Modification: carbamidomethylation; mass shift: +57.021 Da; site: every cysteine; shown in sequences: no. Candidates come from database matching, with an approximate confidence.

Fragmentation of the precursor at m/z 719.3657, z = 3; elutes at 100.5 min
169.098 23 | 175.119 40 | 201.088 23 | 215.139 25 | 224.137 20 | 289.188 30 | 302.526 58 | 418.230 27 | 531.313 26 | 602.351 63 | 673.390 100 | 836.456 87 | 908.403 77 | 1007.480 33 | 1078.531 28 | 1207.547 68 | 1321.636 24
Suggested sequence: KSGEYVEDVAELYAAIEAAK, probability 0.90
Modifications: none
Chemical formula: C96H150N22O34
Precursor mass error: +3.1 ppm
Cleavages seen: 9 of 19
Precursor neutral mass: 2155.075 Da
Order taken from the database: K1-D8, A10-E11, A18-K20
Peaks accounted for: 289.188 y3, 418.230 y4, 531.313 y5, 602.351 y6, 673.390 y7, 836.456 y8, 908.403 b8, 1007.480 b9, 1207.547 b11, 201.088 internal AE

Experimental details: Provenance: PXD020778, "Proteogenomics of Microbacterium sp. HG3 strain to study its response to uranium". The biological source of the sample is Microbacterium sp. Protein digestion was performed with trypsin. The measurements were made on Q Exactive HF.